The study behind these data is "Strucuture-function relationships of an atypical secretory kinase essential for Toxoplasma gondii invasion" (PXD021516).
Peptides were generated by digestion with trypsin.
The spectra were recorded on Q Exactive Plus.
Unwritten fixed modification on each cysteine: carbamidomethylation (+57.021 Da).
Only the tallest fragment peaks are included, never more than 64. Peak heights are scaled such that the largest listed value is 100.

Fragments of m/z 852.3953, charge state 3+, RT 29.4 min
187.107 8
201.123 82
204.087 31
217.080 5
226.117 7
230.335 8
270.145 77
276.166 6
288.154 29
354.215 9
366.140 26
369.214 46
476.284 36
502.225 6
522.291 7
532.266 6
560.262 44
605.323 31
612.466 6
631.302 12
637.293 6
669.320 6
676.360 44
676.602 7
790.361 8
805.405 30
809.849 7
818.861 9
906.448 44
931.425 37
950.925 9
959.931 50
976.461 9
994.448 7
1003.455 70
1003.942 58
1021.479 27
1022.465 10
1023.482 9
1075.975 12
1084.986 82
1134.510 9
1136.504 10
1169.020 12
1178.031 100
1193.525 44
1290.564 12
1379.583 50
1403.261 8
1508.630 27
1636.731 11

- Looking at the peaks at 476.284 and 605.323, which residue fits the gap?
  The spacing of 129.039 matches glutamate (E), whose residue mass is 129.043.

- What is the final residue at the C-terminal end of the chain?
  Arginine, i.e. R.

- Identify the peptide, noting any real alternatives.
  * TVSVYSGPQKEGEGDDTEAETVTR - 99%

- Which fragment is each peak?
  int(VS) = 187.107, b2 = 201.123, int(DT) = 217.080, int(PQ) = 226.117, b3-H2O = 270.145, y2 = 276.166, b3 = 288.154, int(PQK) = 354.215, b4-H2O = 369.214, y4 = 476.284, y5 = 605.323, int(PQKEGE) = 669.320, y6 = 676.360, y7 = 805.405, y15++ = 818.861, y8 = 906.448, y17++ = 931.425, y18-H2O++ = 950.925, y18++ = 959.931, y19-H2O++ = 994.448, y19++ = 1003.455, y9 = 1021.479, y20-H2O++ = 1075.975, y20++ = 1084.986, y21++ = 1134.510, y10 = 1136.504, y22-H2O++ = 1169.020, y22++ = 1178.031, y11 = 1193.525, y13 = 1379.583, y14 = 1508.630, y15 = 1636.731